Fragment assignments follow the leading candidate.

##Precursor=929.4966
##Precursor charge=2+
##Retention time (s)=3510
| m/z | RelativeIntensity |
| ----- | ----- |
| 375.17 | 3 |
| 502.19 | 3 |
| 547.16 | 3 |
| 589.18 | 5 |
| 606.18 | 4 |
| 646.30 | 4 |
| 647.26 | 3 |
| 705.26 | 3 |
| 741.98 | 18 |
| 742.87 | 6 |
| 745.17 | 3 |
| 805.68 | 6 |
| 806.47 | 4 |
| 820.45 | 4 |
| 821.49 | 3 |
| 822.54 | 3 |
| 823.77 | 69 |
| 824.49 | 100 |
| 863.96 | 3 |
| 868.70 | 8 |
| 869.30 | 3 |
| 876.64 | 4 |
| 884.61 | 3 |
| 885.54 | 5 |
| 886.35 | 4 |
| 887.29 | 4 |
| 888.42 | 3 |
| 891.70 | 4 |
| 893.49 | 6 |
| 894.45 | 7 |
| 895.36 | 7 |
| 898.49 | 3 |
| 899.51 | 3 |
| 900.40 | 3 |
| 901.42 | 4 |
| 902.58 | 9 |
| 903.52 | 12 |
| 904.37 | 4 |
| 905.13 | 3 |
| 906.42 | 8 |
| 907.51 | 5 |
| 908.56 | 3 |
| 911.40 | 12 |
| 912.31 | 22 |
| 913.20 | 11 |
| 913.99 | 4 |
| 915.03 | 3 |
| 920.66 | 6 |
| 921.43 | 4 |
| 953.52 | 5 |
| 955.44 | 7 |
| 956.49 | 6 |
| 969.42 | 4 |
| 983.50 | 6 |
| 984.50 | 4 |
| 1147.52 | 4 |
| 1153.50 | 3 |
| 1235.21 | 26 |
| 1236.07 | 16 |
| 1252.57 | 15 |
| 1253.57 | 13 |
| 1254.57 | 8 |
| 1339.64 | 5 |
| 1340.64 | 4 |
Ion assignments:
375.17  y3 +PMK
547.16  y5 +AT
646.30  y6 +V
955.44  y9 +PLV
1252.57  y12 +PEA
1339.64  y13 +S
606.18  b6
903.52  b9 +PEA
502.19  b5-NH3
589.18  b6-NH3
904.37  b9 13C
1253.57  y12 13C
1340.64  y13 13C
Leading candidate: FAVSNSPEAPLVVATPMK [0.90]
Formula: C84H136N20O25S | Intensity explained: 15% | Bond coverage: 6 of 17 | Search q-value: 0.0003 | Residues whose order the peaks leave open: F1-N5, P7-A9, P10-V12, A14-T15, P16-K18

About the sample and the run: Enzyme used for proteolysis: trypsin. How were the ions fragmented? By CID. Fragment m/z values are accurate only to about 0.5.